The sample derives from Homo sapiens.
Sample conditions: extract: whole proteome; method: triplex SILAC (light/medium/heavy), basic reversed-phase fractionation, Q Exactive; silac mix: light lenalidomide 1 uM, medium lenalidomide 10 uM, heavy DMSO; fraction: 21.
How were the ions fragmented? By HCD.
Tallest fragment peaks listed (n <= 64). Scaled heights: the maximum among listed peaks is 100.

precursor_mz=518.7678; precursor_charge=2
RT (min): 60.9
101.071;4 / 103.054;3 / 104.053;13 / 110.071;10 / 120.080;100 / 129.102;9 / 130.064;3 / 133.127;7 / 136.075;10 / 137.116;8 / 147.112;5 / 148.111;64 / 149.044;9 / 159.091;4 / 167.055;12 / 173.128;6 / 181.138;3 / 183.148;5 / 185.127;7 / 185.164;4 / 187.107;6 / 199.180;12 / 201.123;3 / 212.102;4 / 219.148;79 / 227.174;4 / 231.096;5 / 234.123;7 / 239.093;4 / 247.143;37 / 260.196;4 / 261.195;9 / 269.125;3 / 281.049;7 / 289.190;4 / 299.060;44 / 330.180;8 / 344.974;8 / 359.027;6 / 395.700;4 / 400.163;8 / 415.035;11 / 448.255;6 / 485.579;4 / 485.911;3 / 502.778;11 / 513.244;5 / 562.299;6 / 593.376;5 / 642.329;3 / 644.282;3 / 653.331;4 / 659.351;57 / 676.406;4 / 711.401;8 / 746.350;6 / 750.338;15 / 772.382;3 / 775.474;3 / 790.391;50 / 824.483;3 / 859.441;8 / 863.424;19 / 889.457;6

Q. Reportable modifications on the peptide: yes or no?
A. No.

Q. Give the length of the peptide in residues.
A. 9 residues.

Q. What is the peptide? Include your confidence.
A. FVMPNGMLK
ID confidence: 0.99

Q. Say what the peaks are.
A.
| m/z | ion |
|---|---|
| 104.053 | Imm-M |
| 120.080 | Imm-F |
| 129.102 | y(1)-H2O |
| 147.112 | y(1) |
| 212.102 | int. PN |
| 219.148 | a(2) |
| 247.143 | b(2) |
| 260.196 | y(2) |
| 269.125 | int. PNG |
| 330.180 | y(6)++ |
| 395.700 | y(7)++ |
| 400.163 | int. MPNG |
| 448.255 | y(4) |
| 513.244 | int. PNGML |
| 562.299 | y(5) |
| 642.329 | y(6)-NH3 |
| 659.351 | y(6) |
| 790.391 | y(7) |
| 889.457 | y(8) |